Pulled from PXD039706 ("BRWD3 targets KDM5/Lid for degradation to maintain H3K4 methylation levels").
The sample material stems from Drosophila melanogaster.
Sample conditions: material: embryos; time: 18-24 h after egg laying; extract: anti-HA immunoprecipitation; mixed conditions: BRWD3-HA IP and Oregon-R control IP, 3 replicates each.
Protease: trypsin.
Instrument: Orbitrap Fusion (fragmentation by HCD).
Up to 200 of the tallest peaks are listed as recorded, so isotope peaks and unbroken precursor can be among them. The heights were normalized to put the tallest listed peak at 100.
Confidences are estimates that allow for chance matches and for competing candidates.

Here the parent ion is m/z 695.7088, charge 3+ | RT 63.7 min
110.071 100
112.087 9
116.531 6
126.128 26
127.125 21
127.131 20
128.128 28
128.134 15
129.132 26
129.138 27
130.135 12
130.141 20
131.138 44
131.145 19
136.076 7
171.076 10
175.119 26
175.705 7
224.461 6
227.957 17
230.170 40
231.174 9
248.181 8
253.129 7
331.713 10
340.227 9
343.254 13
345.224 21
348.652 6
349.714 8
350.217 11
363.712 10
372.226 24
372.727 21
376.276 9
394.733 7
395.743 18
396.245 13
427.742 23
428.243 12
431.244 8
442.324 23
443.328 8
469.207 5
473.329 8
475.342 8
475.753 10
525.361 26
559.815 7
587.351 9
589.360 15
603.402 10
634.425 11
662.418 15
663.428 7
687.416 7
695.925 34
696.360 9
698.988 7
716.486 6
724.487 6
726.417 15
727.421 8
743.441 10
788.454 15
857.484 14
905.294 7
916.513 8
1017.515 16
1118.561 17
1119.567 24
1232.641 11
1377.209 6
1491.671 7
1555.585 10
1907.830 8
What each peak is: 175.119 is y1 | 345.224 is y3 | 587.351 is y5 | 743.441 is y7 | 372.226 is y7 2+ | 857.484 is y8 | 1017.515 is y9 | 1118.561 is y10 | 343.254 is b1 | 442.324 is b2 | 589.360 is b3 | 726.417 is b4 | 363.712 is b4 2+ | 427.742 is b5 2+ | 525.361 is b3-CH4SO | 662.418 is b4-CH4SO | 110.071 is Imm-H | 112.087 is Imm-R-NH3 | 230.170 is intact tag | 126.128 is reporter ion | 127.125 is reporter ion | 127.131 is reporter ion | 128.128 is reporter ion | 128.134 is reporter ion | 129.132 is reporter ion | 129.138 is reporter ion | 130.135 is reporter ion | 130.141 is reporter ion | 131.138 is reporter ion | 131.145 is reporter ion | 231.174 is intact tag isotope | 372.727 is y7 2+ isotope | 428.243 is b5 2+ isotope | 443.328 is b2 isotope | 727.421 is b4 isotope | 1119.567 is y10 isotope
Call: (+229.16)-LVM(+15.99)HQLTC(+57.02)NGVLEGIR (confidence 99%)
PTMs: a TMT 6/10/11-plex tag on the N-terminus, oxidation on M3 and carbamidomethylation on C8
Formula: C86[13C]4H154N25[15N]O26S2
Calculated mass: 2084.1074 Da
Share of listed intensity explained: 67%
Backbone bonds with an ion: 12 of 15
Cleavage: one end was not made by the enzyme
Order not shown by the fragments: G10-V11, L12-E13, G14-I15